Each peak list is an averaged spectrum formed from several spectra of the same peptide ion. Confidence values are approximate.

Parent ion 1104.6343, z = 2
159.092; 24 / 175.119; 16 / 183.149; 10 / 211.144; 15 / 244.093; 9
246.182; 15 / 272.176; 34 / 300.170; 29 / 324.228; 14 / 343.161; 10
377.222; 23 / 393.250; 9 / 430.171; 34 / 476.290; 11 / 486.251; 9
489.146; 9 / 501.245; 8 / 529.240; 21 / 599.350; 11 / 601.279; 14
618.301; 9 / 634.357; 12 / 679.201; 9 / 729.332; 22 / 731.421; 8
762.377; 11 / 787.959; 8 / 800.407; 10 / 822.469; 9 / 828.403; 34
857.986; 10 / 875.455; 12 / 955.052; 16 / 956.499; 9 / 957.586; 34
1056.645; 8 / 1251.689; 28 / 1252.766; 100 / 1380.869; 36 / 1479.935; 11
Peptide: WIWDQVKPVVPLLSAVMVK - 99%
Modifications: none
Elemental formula: C107H170N24O24S
Calculated mass: 2207.2541 Da
Matched intensity: 88%
Backbone bonds with an ion: 13 of 18
From protein: 6-carboxy-5,6,7,8-tetrahydropterin synthase (queD, P65870)
Position in protein: 91-109
Peak identities: 159.092 [Imm-W], 183.149 [PL-CO internal], 211.144 [PL internal], 244.093 [DQ internal], 246.182 [y2], 272.176 [a2], 300.170 [b2], 324.228 [PLL internal], 343.161 [DQV internal], 377.222 [y3], 393.250 [PVVP internal], 430.171 [WDQ internal], 476.290 [y4], 486.251 [b3], 529.240 [WDQV internal], 601.279 [b4], 634.357 [y6], 729.332 [b5], 731.421 [b12^2+], 787.959 [b13^2+], 800.407 [a6], 822.469 [b14-H2O^2+], 828.403 [b6], 857.986 [b15-H2O^2+], 955.052 [y17^2+], 956.499 [b7], 957.586 [y9], 1056.645 [y10], 1251.689 [b10], 1252.766 [y12], 1380.869 [y13], 1479.935 [y14]

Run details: The sample is from Escherichia coli. Fragmentation: HCD.